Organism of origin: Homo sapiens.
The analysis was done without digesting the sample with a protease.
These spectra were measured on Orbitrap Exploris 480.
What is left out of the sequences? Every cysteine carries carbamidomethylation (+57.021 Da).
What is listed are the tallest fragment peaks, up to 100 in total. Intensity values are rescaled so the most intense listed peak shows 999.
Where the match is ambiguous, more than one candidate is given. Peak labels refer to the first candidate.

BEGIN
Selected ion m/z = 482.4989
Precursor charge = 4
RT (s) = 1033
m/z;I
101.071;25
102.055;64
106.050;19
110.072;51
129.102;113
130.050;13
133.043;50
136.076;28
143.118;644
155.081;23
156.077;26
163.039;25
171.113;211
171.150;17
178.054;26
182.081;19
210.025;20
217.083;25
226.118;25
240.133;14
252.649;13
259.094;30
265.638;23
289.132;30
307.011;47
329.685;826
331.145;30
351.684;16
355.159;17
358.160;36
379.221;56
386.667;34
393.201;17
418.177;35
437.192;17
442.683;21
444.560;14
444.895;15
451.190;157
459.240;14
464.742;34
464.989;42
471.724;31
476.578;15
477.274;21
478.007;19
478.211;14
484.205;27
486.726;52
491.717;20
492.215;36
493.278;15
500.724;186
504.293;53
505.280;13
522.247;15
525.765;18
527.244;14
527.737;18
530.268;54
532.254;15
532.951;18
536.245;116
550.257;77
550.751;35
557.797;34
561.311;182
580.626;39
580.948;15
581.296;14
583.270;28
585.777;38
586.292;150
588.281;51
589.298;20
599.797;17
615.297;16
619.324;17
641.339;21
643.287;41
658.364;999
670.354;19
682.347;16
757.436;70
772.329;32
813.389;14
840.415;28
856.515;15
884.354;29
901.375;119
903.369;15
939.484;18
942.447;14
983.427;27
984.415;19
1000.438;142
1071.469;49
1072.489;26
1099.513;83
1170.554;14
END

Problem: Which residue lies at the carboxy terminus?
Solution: The residue is lysine (K).

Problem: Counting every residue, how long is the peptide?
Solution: Peptide length = 18 residues.

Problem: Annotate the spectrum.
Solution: 101.071 [imm Q] | 102.055 [imm E] | 129.102 [y1-H2O] | 133.043 [imm C(cam)] | 143.118 [a2] | 155.081 [PG internal] | 171.113 [b2] | 226.118 [PQ internal] | 252.649 [y5++] | 259.094 [EE internal] | 289.132 [CK internal] | 329.685 [y7++] | 331.145 [b3] | 358.160 [EEV internal] | 379.221 [y8++] | 418.177 [CKE internal] | 459.240 [b4] | 464.742 [y17++++] | 464.989 [y17++++ M+1] | 471.724 [b8++] | 484.205 [EPQE internal] | 493.278 [y10++] | 504.293 [y5] | 527.244 [b9-H2O++] | 527.737 [b9-NH3++] | 532.951 [y15+++] | 536.245 [b9++] | 557.797 [y11++] | 561.311 [y6] | 583.270 [PQEEV internal] | 585.777 [b10++] | 586.292 [y16+++] | 588.281 [b5] | 619.324 [y17+++] | 641.339 [y7-NH3] | 658.364 [y7] | 670.354 [y13++] | 682.347 [PQEEVV internal] | 757.436 [y8] | 813.389 [b7] | 856.515 [y9] | 942.447 [b8] | 1071.469 [b9] | 1170.554 [b10]

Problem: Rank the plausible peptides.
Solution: AVCKEPQEEVVPGGGRSK - very strong, 99%